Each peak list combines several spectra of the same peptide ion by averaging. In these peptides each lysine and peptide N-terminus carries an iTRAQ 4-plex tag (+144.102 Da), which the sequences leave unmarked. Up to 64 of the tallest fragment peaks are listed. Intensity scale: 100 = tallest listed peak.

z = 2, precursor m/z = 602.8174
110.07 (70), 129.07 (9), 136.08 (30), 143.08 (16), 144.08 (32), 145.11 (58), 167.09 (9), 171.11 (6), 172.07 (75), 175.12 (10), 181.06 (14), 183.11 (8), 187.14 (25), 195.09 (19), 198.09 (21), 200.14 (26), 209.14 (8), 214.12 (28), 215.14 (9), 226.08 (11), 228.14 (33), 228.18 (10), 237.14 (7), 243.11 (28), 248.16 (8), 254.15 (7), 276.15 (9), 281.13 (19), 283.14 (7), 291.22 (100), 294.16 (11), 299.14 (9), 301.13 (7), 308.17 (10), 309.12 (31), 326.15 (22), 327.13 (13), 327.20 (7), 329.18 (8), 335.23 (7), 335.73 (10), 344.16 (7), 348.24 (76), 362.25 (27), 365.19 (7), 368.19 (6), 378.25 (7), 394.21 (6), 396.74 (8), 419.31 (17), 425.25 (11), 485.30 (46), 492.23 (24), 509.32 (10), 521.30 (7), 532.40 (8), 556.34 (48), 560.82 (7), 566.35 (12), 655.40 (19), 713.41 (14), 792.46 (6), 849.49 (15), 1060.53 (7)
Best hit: MTDFGFAK (99%)
Mods: only the fixed ones
Elemental formula: C50[13C]6H85N11[15N]2O14S
Intensity explained: 21%
Ions assigned:
| m/z | ion |
|---|---|
| 145.11 | cleaved tag |
| 248.16 | a1 |
| 276.15 | b1 |
| 291.22 | y1 |
| 362.25 | y2 |
| 492.23 | b3 |
| 509.32 | y3 |
| 566.35 | y4 |
| 713.41 | y5 |

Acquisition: The sample was sourced from Plasmodium falciparum. Fragmented using HCD.